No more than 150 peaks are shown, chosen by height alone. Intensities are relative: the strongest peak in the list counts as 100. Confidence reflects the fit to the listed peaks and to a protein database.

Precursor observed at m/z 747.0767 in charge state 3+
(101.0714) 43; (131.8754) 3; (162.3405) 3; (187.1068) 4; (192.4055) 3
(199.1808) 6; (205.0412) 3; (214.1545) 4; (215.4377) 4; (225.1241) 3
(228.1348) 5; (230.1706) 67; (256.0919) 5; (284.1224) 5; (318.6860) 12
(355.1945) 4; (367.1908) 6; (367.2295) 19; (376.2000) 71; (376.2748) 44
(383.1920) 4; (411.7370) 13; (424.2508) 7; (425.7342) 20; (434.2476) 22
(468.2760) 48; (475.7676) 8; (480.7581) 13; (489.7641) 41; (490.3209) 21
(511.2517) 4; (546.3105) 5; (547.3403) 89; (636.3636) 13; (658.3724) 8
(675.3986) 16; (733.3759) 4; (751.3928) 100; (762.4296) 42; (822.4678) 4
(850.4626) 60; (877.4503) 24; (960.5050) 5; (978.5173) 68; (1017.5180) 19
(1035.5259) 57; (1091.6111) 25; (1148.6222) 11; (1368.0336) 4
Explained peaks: 376.2748 (y1+ +K[TMT6plex]) | 490.3209 (y2+ +N) | 547.3403 (y3+ +G) | 675.3986 (y4+ +Q) | 762.4296 (y5+ +S) | 877.4503 (y6+ +D) | 1035.5259 (y8+ +GT) | 1148.6222 (y9+ +I) | 367.2295 (b1+ +[TMT6plex]-H) | 468.2760 (b2+ +T) | 636.3636 (b4+ +PA) | 318.6860 (b4++) | 751.3928 (b5+ +D) | 376.2000 (b5++) | 850.4626 (b6+ +V) | 425.7342 (b6++) | 978.5173 (b7+ +Q) | 489.7641 (b7++) | 1091.6111 (b8+ +L) | 546.3105 (b8++) | 658.3724 (y4-NH3+) | 1017.5180 (y8-H2O+) | 733.3759 (b5-H2O+) | 367.1908 (b5-H2O++) | 960.5050 (b7-H2O+) | 480.7581 (b7-H2O++) | 822.4678 (a6+) | 228.1348 (internal VQ) | 284.1224 (internal PAD) | 383.1920 (internal PADV) | 511.2517 (internal PADVQ) | 101.0714 (Q immonium) | 230.1706 (intact tag)
Ranking:
  [TMT6plex]-HTPADVQLIGTDSQGNK[TMT6plex] (confidence 0.80)
  [TMT6plex]-HTPADVQLITGDSQGNK[TMT6plex] (confidence 0.20)
The peaks leave doubt about the order of one residue pair.
Precursor neutral mass: 2238.208 Da

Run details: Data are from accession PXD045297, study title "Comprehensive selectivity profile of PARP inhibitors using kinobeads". Taxonomy: Homo sapiens. Sample details: material: lysate mix of HEK293, K-562, HepG2 cells and placenta; method: kinobeads pull-down, TMT labelled. Protease for the digest: trypsin.